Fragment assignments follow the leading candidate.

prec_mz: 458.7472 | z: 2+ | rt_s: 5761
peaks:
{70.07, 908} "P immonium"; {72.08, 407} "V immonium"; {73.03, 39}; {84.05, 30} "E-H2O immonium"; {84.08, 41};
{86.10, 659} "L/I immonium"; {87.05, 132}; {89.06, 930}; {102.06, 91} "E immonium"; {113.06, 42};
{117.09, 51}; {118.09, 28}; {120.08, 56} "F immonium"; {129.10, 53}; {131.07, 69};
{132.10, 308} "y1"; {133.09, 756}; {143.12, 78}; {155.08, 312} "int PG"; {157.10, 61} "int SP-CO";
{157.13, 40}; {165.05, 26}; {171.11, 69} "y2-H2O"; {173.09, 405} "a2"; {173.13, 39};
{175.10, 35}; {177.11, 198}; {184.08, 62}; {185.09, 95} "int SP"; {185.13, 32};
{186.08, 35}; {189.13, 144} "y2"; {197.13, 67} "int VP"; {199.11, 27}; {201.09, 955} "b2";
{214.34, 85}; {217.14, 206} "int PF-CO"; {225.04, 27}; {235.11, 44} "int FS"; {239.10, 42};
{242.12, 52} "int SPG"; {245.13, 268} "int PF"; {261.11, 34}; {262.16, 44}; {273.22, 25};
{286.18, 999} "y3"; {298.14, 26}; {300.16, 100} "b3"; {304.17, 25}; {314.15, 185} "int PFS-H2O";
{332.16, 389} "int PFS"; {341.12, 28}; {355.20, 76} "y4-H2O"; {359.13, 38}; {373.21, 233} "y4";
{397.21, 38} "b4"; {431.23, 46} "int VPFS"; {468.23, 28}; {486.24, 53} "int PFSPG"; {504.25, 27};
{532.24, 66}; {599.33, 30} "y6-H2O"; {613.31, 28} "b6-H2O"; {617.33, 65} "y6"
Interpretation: AEVPFSPGL - confident
Error: +10.5 ppm
Explained intensity: 70%
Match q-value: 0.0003
Protein's organism: Homo sapiens
Order not shown by the fragments: A1-E2

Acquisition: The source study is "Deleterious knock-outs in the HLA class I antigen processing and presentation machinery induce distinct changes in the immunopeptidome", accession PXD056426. Sample species: Homo sapiens. Sample conditions: strain: HAP1; material: cultured cells; extract: HLA class I immunopeptides (W6/32 immunoprecipitation). The samples were not digested with a protease. Fragmentation by HCD; spectra measured on Q Exactive HF.